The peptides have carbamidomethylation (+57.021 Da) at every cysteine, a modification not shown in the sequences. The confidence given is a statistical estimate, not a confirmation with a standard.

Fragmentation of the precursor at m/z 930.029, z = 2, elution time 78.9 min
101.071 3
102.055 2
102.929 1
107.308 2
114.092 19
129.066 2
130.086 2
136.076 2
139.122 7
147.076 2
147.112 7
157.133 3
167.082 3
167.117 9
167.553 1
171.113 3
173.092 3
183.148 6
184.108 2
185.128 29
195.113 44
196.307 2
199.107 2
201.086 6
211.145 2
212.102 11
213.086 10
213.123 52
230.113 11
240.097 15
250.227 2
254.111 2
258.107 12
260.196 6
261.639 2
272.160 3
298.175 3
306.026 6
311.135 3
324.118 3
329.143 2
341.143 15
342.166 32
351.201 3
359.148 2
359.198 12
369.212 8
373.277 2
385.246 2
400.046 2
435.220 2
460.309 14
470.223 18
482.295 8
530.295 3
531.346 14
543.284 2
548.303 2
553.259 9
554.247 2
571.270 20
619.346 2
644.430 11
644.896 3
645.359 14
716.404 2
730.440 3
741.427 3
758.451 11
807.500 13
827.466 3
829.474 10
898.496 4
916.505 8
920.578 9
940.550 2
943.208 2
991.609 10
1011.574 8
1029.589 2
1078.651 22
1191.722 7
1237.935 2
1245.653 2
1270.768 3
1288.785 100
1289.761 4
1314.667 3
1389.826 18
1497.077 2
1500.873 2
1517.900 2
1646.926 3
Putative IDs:
1) (+42.01)-VAEQTPLSALYLASLIK (prob. 0.85)
Mods: acetylation on the N-terminus | Molecular formula: C86H143N19O26 | Theoretical neutral mass: 1858.0452 Da | Protein match: Aldehyde dehydrogenase X, mitochondrial (ALDH1B1, P30837) | Position in protein: 210-226 | Neutral mass: 1858.043 Da | Residues the ladder does not order: V1-A2
Assignments:
immonium Q 101.071
immonium E 102.055
a1 114.092
y1-17 130.086
immonium Y 136.076
y1 147.112
internal-TP-28 171.113
internal-AE-28 173.092
internal-PL-28 183.148
a2 185.128
b2-18 195.113
internal-TP 199.107
internal-AE 201.086
internal-PL 211.145
internal-QT-18 212.102
b2 213.123
internal-QT 230.113
internal-EQ-18 240.097
internal-EQ 258.107
y2 260.196
internal-LSA 272.160
internal-PLS 298.175
internal-AEQ-18 311.135
internal-AEQ 329.143
b3 342.166
internal-PLSA 369.212
y3 373.277
internal-LSAL 385.246
internal-SALY 435.220
y4 460.309
b4 470.223
internal-PLSAL 482.295
y5 531.346
b5-18 553.259
b5-17 554.247
b5 571.270
y6 644.430
y12^2+ 644.896
internal-PLSALY 645.359
y7 807.500
y8 920.578
y9 991.609
y10 1078.651
y11 1191.722
y12-18 1270.768
y12 1288.785
y13 1389.826
y14-17 1500.873
y14 1517.900
y15 1646.926

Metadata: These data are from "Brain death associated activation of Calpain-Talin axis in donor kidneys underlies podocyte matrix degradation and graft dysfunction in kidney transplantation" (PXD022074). The sample was sourced from Homo sapiens. Experimental condition: run type: fraction series; material: kidney cortex biopsy, pooled; fraction: gel slice 13. Cleaved with trypsin. Measurements were performed with Q Exactive HF as the instrument.